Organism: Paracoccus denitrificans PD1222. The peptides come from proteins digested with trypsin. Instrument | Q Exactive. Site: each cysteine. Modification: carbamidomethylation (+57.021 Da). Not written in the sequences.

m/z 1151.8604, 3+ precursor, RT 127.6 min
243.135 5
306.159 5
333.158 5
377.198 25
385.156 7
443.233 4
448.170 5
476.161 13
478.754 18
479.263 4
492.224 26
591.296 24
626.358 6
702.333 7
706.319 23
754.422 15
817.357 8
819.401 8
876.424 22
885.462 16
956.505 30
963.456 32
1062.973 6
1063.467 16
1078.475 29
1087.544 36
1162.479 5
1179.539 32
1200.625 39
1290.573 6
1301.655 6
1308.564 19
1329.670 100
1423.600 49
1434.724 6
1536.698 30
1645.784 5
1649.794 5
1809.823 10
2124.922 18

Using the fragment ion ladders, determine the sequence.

The precursor ion at m/z 1151.8604 carries charge 3+, so its neutral mass is 3452.559 Da.

y fragments, read from the C-terminus, starting with one water and one proton (19.018):
y2 306.159: +287.141 = a gap that could be M + R, or T + W
y3 377.198: +71.039 = A
y4 492.224: +115.026 = D
y5 591.296: +99.072 = V
y6 706.319: +115.023 = D
y7 819.401: +113.082 = L/I
y8 876.424: +57.023 = G
y9 963.456: +87.032 = S
y10 1078.475: +115.019 = D
y11 1179.539: +101.064 = T
y12 1308.564: +129.025 = E
y13 1423.600: +115.036 = D
y14 1536.698: +113.098 = L/I
y15 1649.794: +113.096 = L/I
y16 1809.823: +160.029 = C(+57.02)
Beyond the last y ion, up to the whole peptide (MH+): 1643.74 = an unassigned stretch

b series, reading in from the N-terminus, initial value a proton (1.007):
b? 626.358: +625.351 = an unassigned stretch
b? 754.422: +128.064 = Q
b? 885.462: +131.040 = M
b? 956.505: +71.043 = A
b? 1087.544: +131.039 = M
b? 1200.625: +113.081 = L/I
b? 1329.670: +129.045 = E

From b 1329.670, y 1809.823 and the neutral mass: 315.08 = an unassigned stretch

Result: <625.351>QMAMLE<315.08>CLLDETDSGLDVDA<287.141>, incomplete where a mass is shown. Mass does not tell L from I, so L stands for either.

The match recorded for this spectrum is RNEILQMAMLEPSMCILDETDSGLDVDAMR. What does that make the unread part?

625.351 Da is RNEIL, whose residues add up to 625.355.
315.08 Da is PSM, whose residues add up to 315.125.
287.141 Da is MR, whose residues add up to 287.142.
The whole peptide comes to 3452.575 Da, against 3452.559 measured.

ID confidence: fairly high
Annotated peaks:
b11 1329.670
y13 1423.600
b10 1200.625
b9 1087.544
y9 963.456
y11 1179.539
y14 1536.698
b8 956.505
y10 1078.475
y4 492.224
y3 377.198
y5 591.296
y6 706.319
y8 876.424
y12 1308.564
y19 2124.922
b8++ 478.754
b7 885.462
b6 754.422
int(PSMC) 476.161
y16 1809.823
y7 819.401
int(PSMCIL) 702.333
y12-H2O 1290.573
b5 626.358
y19++ 1062.973
y15 1649.794
int(EI) 243.135
y2 306.159
b7++ 443.233